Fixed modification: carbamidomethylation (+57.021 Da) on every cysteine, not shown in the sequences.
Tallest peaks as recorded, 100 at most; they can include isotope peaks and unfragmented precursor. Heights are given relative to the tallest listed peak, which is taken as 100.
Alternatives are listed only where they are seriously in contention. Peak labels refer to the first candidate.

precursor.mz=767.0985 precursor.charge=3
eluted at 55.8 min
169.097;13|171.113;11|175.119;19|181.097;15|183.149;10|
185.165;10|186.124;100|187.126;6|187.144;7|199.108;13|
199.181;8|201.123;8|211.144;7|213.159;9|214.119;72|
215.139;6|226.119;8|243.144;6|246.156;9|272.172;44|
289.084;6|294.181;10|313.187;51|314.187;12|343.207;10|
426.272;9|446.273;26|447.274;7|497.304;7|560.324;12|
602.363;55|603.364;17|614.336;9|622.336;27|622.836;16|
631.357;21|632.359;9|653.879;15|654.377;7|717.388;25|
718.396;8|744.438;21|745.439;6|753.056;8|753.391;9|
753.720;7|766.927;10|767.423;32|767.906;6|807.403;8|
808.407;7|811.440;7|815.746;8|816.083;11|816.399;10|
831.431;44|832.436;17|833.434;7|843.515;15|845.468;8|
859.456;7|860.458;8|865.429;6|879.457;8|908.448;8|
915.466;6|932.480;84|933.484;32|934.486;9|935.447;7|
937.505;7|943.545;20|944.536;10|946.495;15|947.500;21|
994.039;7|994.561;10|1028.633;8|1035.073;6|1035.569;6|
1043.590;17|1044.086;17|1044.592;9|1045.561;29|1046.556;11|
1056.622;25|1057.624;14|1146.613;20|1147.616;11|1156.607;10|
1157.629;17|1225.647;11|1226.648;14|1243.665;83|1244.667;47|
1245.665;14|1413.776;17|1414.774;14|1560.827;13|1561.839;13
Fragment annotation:
171.113 → int GL
175.119 → y1+
181.097 → int PT-H2O
183.149 → int LP-CO
185.165 → int VL-CO
186.124 → a2+
187.126 → a2+ M+1
187.144 → int TI-CO
199.108 → int PT
201.123 → int SI
211.144 → int LP
213.159 → int VL
214.119 → b2+
215.139 → int TI
243.144 → int NK
246.156 → y2+
313.187 → b3+
314.187 → b3+ M+1
426.272 → b4+
446.273 → y4+
447.274 → y4+ M+1
497.304 → b5+
602.363 → y6+
603.364 → y6+ M+1
622.336 → y12++
622.836 → y12++ M+1
717.388 → y7+
718.396 → y7+ M+1
831.431 → y8+
832.436 → y8+ M+1
833.434 → y8+ M+2
915.466 → y9-NH3+
932.480 → y9+
933.484 → y9+ M+1
934.486 → y9+ M+2
937.505 → y18++
943.545 → b9+
994.039 → y19++
1035.073 → y20-NH3++
1035.569 → y20-NH3++ M+1
1043.590 → y20++
1044.086 → y20++ M+1
1044.592 → y20++ M+2
1045.561 → y10+
1046.556 → y10+ M+1
1056.622 → b10+
1057.624 → b10+ M+1
1146.613 → y11+
1147.616 → y11+ M+1
1225.647 → y12-H2O+
1226.648 → y12-NH3+
1243.665 → y12+
1244.667 → y12+ M+1
1245.665 → y12+ M+2
1413.776 → y14+
1414.774 → y14+ M+1
1560.827 → y15+
1561.839 → y15+ M+1
Peptide candidates:
1. NVVLANKFGLPTITNDGVSIAR - 0.99
Molecular formula: C102H171N29O31 | Precursor mass error: +1.8 ppm | Explained intensity: 71% | Source protein: Chaperonin GroEL 3 (groEL3, Q0RBS5) | Protein positions: 36-57 | Species: Frankia alni | Precursor neutral mass: 2298.274 Da | Stretches of unproven order: N1-V2, N6-K7, G17-V18, S19-I20

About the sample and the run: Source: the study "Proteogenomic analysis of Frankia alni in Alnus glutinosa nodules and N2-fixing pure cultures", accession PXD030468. Sample origin: Frankia alni. Pellets lysed in LDS buffer with bead-beating, short SDS-PAGE, single-band in-gel reduction, iodoacetamide alkylation and trypsin digestion. NanoLC C18 60 min gradient on a Q Exactive HF, Top20 data-dependent acquisition, spectral counting. Conditions of this sample: strain: ACN14a. Enzymatic digestion was performed using trypsin. Instrument of acquisition: Q Exactive HF.